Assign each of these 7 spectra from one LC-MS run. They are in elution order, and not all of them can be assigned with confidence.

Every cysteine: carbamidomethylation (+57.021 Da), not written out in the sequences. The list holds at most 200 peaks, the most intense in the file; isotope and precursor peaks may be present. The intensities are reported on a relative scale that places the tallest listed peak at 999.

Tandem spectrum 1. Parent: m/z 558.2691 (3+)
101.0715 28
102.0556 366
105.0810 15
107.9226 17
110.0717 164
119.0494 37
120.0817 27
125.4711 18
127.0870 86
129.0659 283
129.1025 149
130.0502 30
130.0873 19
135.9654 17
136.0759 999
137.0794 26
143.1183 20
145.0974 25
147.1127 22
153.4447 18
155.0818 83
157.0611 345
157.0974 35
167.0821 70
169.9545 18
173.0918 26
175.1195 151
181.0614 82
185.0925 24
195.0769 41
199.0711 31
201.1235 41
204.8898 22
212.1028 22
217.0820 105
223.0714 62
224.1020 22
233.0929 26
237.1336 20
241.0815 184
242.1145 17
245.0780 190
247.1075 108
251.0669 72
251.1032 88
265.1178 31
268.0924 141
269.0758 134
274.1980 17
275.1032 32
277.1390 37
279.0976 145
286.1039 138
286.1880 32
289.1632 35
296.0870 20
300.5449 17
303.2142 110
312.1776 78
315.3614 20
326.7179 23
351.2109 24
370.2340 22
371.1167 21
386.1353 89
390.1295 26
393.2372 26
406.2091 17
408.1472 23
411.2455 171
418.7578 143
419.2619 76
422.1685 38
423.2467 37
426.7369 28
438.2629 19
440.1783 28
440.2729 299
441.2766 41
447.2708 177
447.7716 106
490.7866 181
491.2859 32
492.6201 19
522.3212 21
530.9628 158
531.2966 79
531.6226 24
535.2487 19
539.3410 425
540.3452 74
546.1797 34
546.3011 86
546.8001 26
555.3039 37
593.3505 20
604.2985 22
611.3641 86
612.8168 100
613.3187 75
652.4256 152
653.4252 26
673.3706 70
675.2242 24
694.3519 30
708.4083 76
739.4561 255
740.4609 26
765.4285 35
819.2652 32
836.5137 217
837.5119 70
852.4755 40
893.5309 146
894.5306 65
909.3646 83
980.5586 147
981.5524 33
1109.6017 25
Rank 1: (carb)-Q(deam)EYDEAGPSIVHRK [95%]
Elemental formula: C71H109N21O26
Peaks accounted for: {"102.0556": "imm. E", "110.0717": "imm. H", "129.1025": "y1-H2O", "130.0873": "y1-NH3", "136.0759": "imm. Y", "137.0794": "imm. Y 13C", "147.1127": "y1", "224.1020": "GPS-H2O internal", "242.1145": "GPS internal", "286.1880": "y2-NH3", "303.2142": "y2", "326.7179": "y5++", "370.2340": "y6++", "393.2372": "VHR internal", "418.7578": "y7++", "419.2619": "y7++ 13C", "423.2467": "y3-NH3", "438.2629": "y8-H2O++", "440.2729": "y3", "441.2766": "y3 13C", "447.2708": "y8++", "447.7716": "y8++ 13C", "522.3212": "y4-NH3", "539.3410": "y4", "540.3452": "y4 13C", "652.4256": "y5", "653.4252": "y5 13C", "739.4561": "y6", "740.4609": "y6 13C", "836.5137": "y7", "837.5119": "y7 13C", "893.5309": "y8", "894.5306": "y8 13C"}

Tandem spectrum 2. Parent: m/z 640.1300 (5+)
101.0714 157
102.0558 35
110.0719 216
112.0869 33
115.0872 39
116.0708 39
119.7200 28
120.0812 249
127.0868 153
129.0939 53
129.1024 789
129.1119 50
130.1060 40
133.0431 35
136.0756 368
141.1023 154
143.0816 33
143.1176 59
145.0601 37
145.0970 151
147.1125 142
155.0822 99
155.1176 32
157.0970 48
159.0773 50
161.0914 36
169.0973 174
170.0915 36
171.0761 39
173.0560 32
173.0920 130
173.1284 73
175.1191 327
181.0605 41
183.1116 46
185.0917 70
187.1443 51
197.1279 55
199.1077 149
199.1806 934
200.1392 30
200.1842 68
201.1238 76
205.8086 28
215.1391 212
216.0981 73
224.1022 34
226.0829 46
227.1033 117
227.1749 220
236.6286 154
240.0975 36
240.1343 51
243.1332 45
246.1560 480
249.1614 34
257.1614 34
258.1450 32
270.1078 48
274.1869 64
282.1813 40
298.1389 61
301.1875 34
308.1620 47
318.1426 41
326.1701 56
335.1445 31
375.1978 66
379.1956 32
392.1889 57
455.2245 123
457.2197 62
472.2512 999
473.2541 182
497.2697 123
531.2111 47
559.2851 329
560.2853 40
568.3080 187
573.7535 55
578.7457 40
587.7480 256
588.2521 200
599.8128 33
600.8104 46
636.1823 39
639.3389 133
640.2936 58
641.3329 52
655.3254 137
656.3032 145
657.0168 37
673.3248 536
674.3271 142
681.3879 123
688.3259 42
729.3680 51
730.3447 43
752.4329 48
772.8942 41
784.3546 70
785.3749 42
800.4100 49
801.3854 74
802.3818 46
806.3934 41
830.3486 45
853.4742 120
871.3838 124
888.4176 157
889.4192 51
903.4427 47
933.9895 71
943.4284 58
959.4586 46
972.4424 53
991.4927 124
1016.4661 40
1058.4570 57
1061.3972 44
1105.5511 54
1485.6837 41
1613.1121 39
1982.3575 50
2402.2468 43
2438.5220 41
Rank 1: LLDGPSTEKDLDEKKKEPAITSQNSPEAR [90%]
Elemental formula: C135H226N38O51
Peaks accounted for: {"101.0714": "imm. Q", "102.0558": "imm. E", "112.0869": "imm. R-NH3", "127.0868": "GP-CO internal", "129.1119": "imm. R", "141.1023": "PA-CO internal", "145.0601": "DG-CO internal", "155.0822": "GP internal", "157.0970": "PS-CO internal", "169.0973": "PA internal", "173.0560": "DG internal", "175.1191": "y1", "185.0917": "PS internal", "187.1443": "IT-CO internal", "197.1279": "IT-H2O internal", "199.1077": "EP-CO internal", "199.1806": "a2", "200.1842": "a2 13C", "215.1391": "IT internal", "216.0981": "SQ internal", "227.1033": "EP internal", "227.1749": "b2", "236.6286": "y4++", "240.1343": "EK-H2O internal", "246.1560": "y2", "258.1450": "EK internal", "270.1078": "DGP internal", "282.1813": "PAI internal", "298.1389": "EPA internal", "375.1978": "y3", "392.1889": "y7-H2O++", "455.2245": "y4-NH3", "472.2512": "y4", "473.2541": "y4 13C", "559.2851": "y5", "560.2853": "y5 13C", "656.3032": "y6-NH3", "673.3248": "y6", "674.3271": "y6 13C", "784.3546": "y7-NH3", "801.3854": "y7", "802.3818": "y7 13C", "871.3838": "y8-NH3", "888.4176": "y8", "889.4192": "y8 13C", "972.4424": "y9-NH3"}

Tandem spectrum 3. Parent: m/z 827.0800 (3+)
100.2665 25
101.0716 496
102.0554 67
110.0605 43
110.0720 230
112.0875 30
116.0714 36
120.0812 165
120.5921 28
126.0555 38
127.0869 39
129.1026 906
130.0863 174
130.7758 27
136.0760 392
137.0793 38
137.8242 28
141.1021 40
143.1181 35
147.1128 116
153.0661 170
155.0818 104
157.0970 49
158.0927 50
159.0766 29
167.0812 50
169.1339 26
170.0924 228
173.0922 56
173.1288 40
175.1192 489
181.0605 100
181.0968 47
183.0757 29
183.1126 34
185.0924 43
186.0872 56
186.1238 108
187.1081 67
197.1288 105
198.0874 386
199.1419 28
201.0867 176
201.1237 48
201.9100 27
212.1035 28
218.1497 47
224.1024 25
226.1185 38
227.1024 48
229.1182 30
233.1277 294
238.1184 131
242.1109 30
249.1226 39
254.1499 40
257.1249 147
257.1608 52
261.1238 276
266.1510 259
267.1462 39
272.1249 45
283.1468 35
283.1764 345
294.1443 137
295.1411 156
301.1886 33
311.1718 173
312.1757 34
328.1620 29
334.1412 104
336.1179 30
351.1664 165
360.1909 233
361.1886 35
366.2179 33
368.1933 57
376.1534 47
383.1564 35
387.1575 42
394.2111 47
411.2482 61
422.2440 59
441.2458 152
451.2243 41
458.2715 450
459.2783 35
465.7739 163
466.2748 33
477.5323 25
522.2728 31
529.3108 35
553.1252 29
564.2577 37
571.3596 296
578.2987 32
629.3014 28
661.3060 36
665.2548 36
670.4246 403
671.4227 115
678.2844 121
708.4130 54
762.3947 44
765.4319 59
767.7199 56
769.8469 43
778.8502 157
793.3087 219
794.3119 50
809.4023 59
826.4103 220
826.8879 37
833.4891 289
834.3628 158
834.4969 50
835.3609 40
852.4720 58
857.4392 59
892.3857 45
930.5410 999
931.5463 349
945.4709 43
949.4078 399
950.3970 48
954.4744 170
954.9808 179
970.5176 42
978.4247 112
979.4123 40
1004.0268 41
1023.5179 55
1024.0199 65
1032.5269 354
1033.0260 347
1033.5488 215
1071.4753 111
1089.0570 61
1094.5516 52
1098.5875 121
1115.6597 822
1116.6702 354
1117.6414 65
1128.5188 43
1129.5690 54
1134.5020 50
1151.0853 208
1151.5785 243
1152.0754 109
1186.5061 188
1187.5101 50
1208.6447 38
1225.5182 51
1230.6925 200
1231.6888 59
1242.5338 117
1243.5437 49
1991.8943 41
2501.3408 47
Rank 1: (ac)-M(ox)NLGVGAYRDDNGKPYVLPSVR [90%]
Elemental formula: C108H171N31O34S
Peaks accounted for: {"112.0875": "imm. R-NH3", "136.0760": "imm. Y", "137.0793": "imm. Y 13C", "158.0927": "y1-NH3", "175.1192": "y1", "257.1608": "y2-NH3", "283.1764": "GKP internal", "360.1909": "PYV internal", "441.2458": "y4-NH3", "458.2715": "y4", "459.2783": "y4 13C", "465.7739": "y8++", "466.2748": "y8++ 13C", "571.3596": "y5", "670.4246": "y6", "671.4227": "y6 13C", "833.4891": "y7", "834.4969": "y7 13C", "930.5410": "y8", "931.5463": "y8 13C", "945.4709": "y17-NH3++", "1023.5179": "y19-NH3++", "1024.0199": "y19-NH3++ 13C", "1115.6597": "y10", "1116.6702": "y10 13C"}

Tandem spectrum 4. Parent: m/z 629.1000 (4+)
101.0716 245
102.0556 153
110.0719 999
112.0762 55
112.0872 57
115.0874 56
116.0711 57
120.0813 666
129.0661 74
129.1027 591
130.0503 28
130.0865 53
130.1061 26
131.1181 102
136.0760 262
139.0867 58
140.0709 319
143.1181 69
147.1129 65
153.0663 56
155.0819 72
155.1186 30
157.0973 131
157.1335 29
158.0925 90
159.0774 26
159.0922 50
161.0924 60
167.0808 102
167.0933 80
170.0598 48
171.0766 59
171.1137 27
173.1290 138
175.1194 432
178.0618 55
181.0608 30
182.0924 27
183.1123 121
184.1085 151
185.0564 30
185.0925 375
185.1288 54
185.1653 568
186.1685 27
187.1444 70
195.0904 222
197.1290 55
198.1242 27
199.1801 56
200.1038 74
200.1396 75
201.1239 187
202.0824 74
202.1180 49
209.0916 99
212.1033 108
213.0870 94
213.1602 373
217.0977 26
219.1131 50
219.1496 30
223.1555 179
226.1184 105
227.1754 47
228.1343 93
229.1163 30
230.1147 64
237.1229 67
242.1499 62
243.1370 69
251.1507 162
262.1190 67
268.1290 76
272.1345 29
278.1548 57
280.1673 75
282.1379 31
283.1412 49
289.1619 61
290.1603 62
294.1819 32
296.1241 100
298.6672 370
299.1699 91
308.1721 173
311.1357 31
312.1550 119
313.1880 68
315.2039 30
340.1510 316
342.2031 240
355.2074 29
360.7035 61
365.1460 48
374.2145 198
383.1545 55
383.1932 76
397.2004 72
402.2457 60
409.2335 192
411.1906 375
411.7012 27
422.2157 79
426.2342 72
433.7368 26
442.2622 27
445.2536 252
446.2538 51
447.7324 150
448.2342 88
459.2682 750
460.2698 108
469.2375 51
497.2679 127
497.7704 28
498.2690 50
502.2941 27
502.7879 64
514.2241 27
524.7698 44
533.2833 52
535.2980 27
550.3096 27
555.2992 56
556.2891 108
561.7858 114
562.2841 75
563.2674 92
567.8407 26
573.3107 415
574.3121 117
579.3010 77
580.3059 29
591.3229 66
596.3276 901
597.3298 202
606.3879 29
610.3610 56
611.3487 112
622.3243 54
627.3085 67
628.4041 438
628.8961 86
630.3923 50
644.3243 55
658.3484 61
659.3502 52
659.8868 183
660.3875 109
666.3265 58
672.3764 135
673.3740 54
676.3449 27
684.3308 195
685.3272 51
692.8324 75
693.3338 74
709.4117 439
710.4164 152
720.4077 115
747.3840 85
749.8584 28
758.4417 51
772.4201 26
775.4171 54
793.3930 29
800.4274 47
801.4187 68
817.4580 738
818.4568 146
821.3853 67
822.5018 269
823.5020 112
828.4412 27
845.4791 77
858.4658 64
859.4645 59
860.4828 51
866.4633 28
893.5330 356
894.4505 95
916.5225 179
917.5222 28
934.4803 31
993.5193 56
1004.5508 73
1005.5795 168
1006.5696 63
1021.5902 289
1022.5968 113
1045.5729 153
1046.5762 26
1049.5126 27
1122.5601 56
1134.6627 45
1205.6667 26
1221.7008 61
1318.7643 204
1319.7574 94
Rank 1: QTTSNLGHLNKPSIQALIHGLNR picked at isotope +1 [90%]
Elemental formula: C108H182N36O33
Peaks accounted for: {"101.0716": "a1", "110.0719": "imm. H", "112.0872": "imm. R-NH3", "158.0925": "y1-NH3", "175.1194": "y1", "202.1180": "a2", "212.1033": "b2-H2O", "213.0870": "b2-NH3", "230.1147": "b2", "272.1345": "y2-NH3", "289.1619": "y2", "298.6672": "y5++", "299.1699": "y5++ 13C", "308.1721": "LGH internal", "313.1880": "KPS internal", "355.2074": "y6++", "402.2457": "y3", "422.2157": "NLGH internal", "426.2342": "PSIQ internal", "459.2682": "y4", "460.2698": "y4 13C", "502.7879": "y9-NH3++", "514.2241": "b5-H2O", "524.7698": "b10-H2O++", "567.8407": "y10++", "579.3010": "y5-NH3", "580.3059": "y5-NH3 13C", "596.3276": "y5", "597.3298": "y5 13C", "610.3610": "PSIQAL internal", "627.3085": "b6-H2O", "659.8868": "y12++", "660.3875": "y12++ 13C", "684.3308": "b7-H2O", "709.4117": "y6", "710.4164": "y6 13C", "801.4187": "b15-H2O++", "821.3853": "b8-H2O", "822.5018": "y7", "823.5020": "y7 13C", "893.5330": "y8", "934.4803": "b9-H2O", "1021.5902": "y9", "1022.5968": "y9 13C", "1049.5126": "b10-NH3", "1134.6627": "y10", "1221.7008": "y11", "1318.7643": "y12", "1319.7574": "y12 13C"}
Probable co-eluting peptide: LVPGRHDIAFVEFDNEVQAGAAR [z=4] - b2 213.1602, y4 374.2145, y5 445.2536, y6 573.3107, y7 672.3764, b7 775.4171

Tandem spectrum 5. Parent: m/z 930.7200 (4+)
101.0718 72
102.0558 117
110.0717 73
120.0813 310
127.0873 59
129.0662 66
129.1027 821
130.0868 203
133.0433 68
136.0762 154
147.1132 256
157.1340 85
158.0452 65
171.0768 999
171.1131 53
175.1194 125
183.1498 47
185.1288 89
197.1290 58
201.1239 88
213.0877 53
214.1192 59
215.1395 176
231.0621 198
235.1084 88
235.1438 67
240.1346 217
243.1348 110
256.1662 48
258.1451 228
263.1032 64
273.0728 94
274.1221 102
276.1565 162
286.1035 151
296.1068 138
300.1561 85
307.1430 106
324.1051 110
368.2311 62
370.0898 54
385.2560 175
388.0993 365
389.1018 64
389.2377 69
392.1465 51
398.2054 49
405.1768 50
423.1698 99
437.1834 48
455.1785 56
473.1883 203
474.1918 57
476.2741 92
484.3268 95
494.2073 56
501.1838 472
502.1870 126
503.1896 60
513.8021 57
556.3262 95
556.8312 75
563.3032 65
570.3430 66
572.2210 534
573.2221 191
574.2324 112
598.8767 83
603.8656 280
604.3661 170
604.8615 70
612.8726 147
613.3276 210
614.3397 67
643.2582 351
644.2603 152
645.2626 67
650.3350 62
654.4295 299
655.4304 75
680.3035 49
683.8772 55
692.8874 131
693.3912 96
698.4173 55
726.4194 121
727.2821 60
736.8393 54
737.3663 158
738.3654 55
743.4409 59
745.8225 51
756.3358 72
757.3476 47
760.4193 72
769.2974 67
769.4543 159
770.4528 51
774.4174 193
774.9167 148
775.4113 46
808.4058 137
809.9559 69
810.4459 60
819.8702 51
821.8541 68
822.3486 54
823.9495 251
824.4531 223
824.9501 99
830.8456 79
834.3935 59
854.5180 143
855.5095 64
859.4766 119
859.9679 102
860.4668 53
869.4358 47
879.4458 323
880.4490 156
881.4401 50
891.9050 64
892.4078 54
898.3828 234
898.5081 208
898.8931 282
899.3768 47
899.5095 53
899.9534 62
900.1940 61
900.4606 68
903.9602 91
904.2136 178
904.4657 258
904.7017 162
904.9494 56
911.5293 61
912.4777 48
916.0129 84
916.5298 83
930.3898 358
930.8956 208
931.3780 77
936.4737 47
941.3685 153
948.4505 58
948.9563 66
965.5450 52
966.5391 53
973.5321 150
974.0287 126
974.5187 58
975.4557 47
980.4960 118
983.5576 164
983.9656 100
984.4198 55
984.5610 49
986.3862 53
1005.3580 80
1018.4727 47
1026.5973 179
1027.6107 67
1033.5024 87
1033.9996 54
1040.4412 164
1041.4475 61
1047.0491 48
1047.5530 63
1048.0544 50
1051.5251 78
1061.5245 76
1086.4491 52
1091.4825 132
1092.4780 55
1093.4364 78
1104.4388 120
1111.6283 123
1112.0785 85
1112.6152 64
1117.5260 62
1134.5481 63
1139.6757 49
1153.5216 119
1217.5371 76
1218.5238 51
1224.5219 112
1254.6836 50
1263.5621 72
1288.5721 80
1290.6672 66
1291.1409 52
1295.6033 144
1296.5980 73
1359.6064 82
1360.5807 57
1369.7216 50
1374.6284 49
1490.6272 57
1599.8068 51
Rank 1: EIVRDIKEKLCYVALDFEQEMAMVASSSSLEK picked at isotope +1 [90%]
Elemental formula: C161H264N40O54S3
Peaks accounted for: {"101.0718": "imm. Q", "102.0558": "a1", "120.0813": "imm. F", "129.1027": "y1-H2O", "130.0868": "y1-NH3", "133.0433": "imm. C(cam)", "136.0762": "imm. Y", "147.1132": "y1", "215.1395": "a2", "243.1348": "b2", "258.1451": "y2-H2O", "276.1565": "y2", "300.1561": "ALD internal", "389.2377": "y3", "392.1465": "DFE internal", "405.1768": "FEQ internal", "423.1698": "CYV internal", "437.1834": "LCY internal", "476.2741": "y4", "494.2073": "CYVA internal", "556.3262": "b9++", "556.8312": "b9++ 13C", "563.3032": "y5", "603.8656": "b10-H2O++", "604.3661": "b10-H2O++ 13C", "612.8726": "b10++", "613.3276": "b5", "650.3350": "y6", "683.8772": "b11-H2O++", "692.8874": "b11++", "693.3912": "b11++ 13C", "698.4173": "a6", "726.4194": "b6", "737.3663": "y7", "738.3654": "y7 13C", "774.4174": "b12++", "774.9167": "b12++ 13C", "775.4113": "b12++ 13C2", "808.4058": "y8", "823.9495": "b13++", "824.4531": "b13++ 13C", "824.9501": "b13++ 13C2", "854.5180": "b7", "859.4766": "b14++", "916.0129": "b15++", "965.5450": "b8-H2O", "966.5391": "b8-NH3", "973.5321": "b16++", "974.0287": "b16++ 13C", "983.5576": "b8", "984.5610": "b8 13C", "1047.0491": "b17++", "1047.5530": "b17++ 13C", "1048.0544": "b17++ 13C2", "1111.6283": "b9", "1295.6033": "y23-H2O++"}

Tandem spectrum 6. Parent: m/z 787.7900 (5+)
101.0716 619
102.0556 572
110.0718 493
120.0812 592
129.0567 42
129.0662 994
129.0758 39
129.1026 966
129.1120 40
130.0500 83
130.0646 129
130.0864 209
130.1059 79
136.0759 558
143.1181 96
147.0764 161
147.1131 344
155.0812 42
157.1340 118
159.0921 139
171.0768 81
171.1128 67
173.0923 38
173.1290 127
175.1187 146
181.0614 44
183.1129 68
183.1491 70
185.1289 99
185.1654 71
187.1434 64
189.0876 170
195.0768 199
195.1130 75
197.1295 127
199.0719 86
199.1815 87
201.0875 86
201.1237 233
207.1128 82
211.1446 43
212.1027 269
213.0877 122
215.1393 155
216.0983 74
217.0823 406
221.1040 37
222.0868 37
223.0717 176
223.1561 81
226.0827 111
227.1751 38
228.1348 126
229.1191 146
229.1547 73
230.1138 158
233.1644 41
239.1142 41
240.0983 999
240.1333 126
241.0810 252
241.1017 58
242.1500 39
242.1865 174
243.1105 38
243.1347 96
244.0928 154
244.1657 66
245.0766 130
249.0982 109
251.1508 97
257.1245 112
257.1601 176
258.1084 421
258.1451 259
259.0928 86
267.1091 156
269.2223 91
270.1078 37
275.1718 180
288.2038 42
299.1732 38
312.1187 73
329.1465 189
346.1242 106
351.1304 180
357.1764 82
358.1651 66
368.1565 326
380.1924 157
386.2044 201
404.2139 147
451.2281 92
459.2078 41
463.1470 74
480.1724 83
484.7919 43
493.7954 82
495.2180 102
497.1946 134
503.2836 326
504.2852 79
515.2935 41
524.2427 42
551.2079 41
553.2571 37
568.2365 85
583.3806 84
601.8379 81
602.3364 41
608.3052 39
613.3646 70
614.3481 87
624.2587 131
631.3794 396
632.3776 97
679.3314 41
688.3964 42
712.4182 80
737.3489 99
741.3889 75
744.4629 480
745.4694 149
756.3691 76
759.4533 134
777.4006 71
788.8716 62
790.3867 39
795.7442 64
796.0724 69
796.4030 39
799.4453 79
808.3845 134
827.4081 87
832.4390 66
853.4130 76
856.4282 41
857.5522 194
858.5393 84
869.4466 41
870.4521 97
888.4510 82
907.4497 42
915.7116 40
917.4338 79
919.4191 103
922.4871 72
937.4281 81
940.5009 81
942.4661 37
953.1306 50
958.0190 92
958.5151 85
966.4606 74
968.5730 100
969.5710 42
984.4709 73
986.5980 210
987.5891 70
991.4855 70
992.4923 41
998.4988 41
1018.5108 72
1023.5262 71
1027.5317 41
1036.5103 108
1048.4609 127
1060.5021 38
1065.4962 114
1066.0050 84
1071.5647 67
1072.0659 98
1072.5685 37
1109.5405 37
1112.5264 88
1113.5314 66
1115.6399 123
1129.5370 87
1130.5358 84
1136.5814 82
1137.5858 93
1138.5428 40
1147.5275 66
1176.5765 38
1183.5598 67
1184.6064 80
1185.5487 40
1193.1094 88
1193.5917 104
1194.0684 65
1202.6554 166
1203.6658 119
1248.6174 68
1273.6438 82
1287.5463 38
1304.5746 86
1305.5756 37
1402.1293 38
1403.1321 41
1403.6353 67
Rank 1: EQQEAIEHIDEVQNEIDRLN(deam)EQASEEILKVEQK [55%]; else EQQEAIEHIDEVQNEIDRLNEQ(deam)ASEEILKVEQK [40%]
Localization is not certain.
Peaks accounted for, assuming the first: {"101.0716": "imm. Q", "102.0556": "a1", "110.0718": "imm. H", "129.1026": "y1-H2O", "129.1120": "imm. R", "130.0864": "y1-NH3", "147.1131": "y1", "230.1138": "a2", "240.0983": "b2-H2O", "241.0810": "b2-NH3", "241.1017": "b2-H2O 13C", "257.1601": "y2-H2O", "258.1084": "b2", "258.1451": "y2-NH3", "275.1718": "y2", "329.1465": "QEA internal", "346.1242": "SEE internal", "357.1764": "EVQ internal", "368.1565": "b3-H2O", "380.1924": "IEH internal", "386.2044": "y3-H2O", "404.2139": "y3", "451.2281": "AIEH internal", "459.2078": "SEEI internal", "484.7919": "y8-H2O++", "493.7954": "y8++", "495.2180": "EHID internal", "497.1946": "b4-H2O", "503.2836": "y4", "504.2852": "y4 13C", "568.2365": "b5-H2O", "601.8379": "y10++", "602.3364": "y10++ 13C", "613.3646": "y5-H2O", "614.3481": "y5-NH3", "631.3794": "y5", "632.3776": "y5 13C", "744.4629": "y6", "745.4694": "y6 13C", "857.5522": "y7", "953.1306": "y24+++", "958.0190": "y16++", "958.5151": "y16++ 13C", "968.5730": "y8-H2O", "969.5710": "y8-H2O 13C", "986.5980": "y8", "1036.5103": "y26+++", "1060.5021": "b9-H2O", "1072.0659": "y18++", "1072.5685": "y18++ 13C", "1115.6399": "y9", "1136.5814": "y19++", "1184.6064": "y20-H2O++", "1193.5917": "y20++", "1194.0684": "b20-H2O++", "1202.6554": "y10", "1203.6658": "y10 13C", "1248.6174": "y21-H2O++", "1304.5746": "b11-H2O", "1305.5756": "b11-H2O 13C", "1402.1293": "b24-NH3++"}

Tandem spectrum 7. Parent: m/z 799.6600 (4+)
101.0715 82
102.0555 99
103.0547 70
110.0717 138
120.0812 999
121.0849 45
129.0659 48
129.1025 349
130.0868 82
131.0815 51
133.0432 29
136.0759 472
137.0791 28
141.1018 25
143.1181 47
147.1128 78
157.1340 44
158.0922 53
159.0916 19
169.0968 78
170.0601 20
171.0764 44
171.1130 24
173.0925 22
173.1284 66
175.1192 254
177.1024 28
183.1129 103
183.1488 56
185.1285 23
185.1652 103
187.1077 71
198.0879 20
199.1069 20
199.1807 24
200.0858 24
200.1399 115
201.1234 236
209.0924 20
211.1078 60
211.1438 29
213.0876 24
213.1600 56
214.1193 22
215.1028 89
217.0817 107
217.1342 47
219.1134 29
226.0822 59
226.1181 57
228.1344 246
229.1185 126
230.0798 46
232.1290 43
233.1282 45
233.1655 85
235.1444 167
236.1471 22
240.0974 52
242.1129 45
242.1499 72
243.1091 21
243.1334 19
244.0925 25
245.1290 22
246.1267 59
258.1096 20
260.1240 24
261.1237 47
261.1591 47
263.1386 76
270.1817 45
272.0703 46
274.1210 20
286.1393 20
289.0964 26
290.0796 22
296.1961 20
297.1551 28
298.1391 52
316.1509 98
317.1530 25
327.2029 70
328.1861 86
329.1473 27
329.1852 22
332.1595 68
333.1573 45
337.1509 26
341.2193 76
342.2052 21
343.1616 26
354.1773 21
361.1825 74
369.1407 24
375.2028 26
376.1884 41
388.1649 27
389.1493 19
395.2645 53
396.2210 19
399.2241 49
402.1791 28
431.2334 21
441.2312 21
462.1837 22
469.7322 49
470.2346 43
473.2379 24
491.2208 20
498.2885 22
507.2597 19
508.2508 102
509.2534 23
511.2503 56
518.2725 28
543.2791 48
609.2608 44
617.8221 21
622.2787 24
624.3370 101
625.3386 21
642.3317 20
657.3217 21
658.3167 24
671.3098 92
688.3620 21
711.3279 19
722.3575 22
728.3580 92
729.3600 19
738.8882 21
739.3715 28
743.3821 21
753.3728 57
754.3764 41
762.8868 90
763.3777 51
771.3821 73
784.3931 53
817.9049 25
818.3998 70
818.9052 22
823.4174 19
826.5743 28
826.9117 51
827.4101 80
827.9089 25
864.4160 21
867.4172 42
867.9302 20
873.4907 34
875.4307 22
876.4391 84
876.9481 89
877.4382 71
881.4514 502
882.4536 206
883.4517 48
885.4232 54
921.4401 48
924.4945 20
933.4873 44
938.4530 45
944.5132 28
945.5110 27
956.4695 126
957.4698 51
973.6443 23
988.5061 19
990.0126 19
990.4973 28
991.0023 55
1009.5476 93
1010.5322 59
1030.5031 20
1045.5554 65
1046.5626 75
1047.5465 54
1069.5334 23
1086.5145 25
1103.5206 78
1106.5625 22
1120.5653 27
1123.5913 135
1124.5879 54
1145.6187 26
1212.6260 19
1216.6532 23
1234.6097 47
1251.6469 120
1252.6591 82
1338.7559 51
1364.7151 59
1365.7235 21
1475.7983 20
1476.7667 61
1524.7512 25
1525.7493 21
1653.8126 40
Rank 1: EVKGDLENAFLNLVQ(deam)CIQNKPLYFADR [40%]; else EVKGDLENAFLNLVQCIQNKPLYFADR picked at isotope +1 [35%]; else EVKGDLENAFLN(deam)LVQCIQNKPLYFADR [25%]
Peaks accounted for, assuming the first: {"101.0715": "imm. Q", "102.0555": "a1", "120.0812": "imm. F", "121.0849": "imm. F 13C", "133.0432": "imm. C(cam)", "136.0759": "imm. Y", "137.0791": "imm. Y 13C", "158.0922": "y1-NH3", "175.1192": "y1", "183.1488": "PL-CO internal", "185.1652": "LV-CO internal", "199.1069": "b4-NH3++", "200.1399": "LN-CO internal", "201.1234": "a2", "211.1078": "b2-H2O", "211.1438": "PL internal", "213.1600": "LV internal", "219.1134": "AF internal", "226.0822": "EN-H2O internal", "228.1344": "LN internal", "229.1185": "b2", "233.1655": "FL-CO internal", "242.1499": "IQ internal", "243.1091": "QN internal", "243.1334": "LE internal", "244.0925": "EN internal", "246.1267": "CI-CO internal", "261.1591": "FL internal", "274.1210": "CI internal", "286.1393": "GDL internal", "290.0796": "Q(deam)C internal", "327.2029": "NLV internal", "333.1573": "NAF internal", "341.2193": "LNL internal", "342.2052": "LVQ(deam) internal", "361.1825": "y3", "375.2028": "y9+++", "389.1493": "VQ(deam)C internal", "396.2210": "b4-H2O", "402.1791": "CIQ internal", "441.2312": "y7++", "469.7322": "b9-H2O++", "470.2346": "b9-H2O++ 13C", "491.2208": "y4-NH3", "508.2508": "y4", "509.2534": "y4 13C", "511.2503": "b5-H2O", "617.8221": "y10-NH3++", "624.3370": "b6-H2O", "625.3386": "b6-H2O 13C", "657.3217": "b12-NH3++", "671.3098": "y5", "753.3728": "b7-H2O", "754.3764": "b7-H2O 13C", "762.8868": "y12++", "771.3821": "b7", "784.3931": "y6", "818.3998": "y13-H2O++", "818.9052": "y13-H2O++ 13C", "827.4101": "y13++", "827.9089": "y13++ 13C", "864.4160": "y7-NH3", "867.4172": "b8-H2O", "867.9302": "y14-H2O++", "881.4514": "y7", "882.4536": "y7 13C", "883.4517": "y7 13C2", "885.4232": "b8", "933.4873": "y15++", "938.4530": "b9-H2O", "956.4695": "b9", "957.4698": "b9 13C", "990.4973": "y16++", "991.0023": "y16++ 13C", "1009.5476": "y8", "1086.5145": "b10-NH3", "1103.5206": "b10", "1106.5625": "y9-NH3", "1120.5653": "y18++", "1123.5913": "y9", "1124.5879": "y9 13C", "1234.6097": "y10-NH3", "1251.6469": "y10", "1252.6591": "y10 13C", "1364.7151": "y11", "1365.7235": "y11 13C", "1524.7512": "y12", "1525.7493": "y12 13C", "1653.8126": "y13"}

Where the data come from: The sample was prepared from Homo sapiens. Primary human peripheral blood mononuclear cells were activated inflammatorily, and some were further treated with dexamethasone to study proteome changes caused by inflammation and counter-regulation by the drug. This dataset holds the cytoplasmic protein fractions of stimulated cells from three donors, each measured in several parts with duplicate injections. Sample details: material: peripheral blood mononuclear cells; treatment: inflammatory stimulation; extract: cytoplasmic protein fraction; method: Q Exactive, shotgun LC-MS/MS. Digested with trypsin. Fragmentation technique: HCD.